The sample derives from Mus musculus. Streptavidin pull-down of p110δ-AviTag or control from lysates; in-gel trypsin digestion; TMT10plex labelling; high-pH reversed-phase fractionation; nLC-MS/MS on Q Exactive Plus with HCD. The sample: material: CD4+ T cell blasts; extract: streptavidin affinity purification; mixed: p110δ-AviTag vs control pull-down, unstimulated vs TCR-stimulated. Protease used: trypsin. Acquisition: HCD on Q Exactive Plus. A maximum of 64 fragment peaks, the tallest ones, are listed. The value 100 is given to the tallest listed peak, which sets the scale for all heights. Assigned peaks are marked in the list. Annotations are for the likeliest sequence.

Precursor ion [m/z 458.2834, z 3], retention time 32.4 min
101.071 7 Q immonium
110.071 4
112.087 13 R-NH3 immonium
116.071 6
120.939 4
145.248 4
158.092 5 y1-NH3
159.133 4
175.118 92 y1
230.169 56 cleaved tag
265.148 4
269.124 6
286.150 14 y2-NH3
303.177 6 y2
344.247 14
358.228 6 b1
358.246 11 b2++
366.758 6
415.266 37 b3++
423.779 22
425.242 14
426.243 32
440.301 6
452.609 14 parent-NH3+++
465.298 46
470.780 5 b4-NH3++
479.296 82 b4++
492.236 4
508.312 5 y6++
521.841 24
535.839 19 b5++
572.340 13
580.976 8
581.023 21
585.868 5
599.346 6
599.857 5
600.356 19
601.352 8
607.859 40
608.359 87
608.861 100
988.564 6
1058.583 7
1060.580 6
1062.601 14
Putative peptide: (+229.16)-QK(+229.16)NQLQR, 0.95
Mods: a TMT 6/10/11-plex tag on the N-terminus and a TMT 6/10/11-plex tag on K2; Calculated monoisotopic mass: 1371.8352 Da; Error: -5.0 ppm; Matched intensity: 41%; Backbone bonds with an ion: 6 of 6; Protein match: Cell cycle and apoptosis regulator protein 2 (Ccar2, Q8VDP4); Protein positions: 880-886; Taxon: Mus musculus; Measured neutral mass: 1371.828 Da; Residues the ladder does not order: none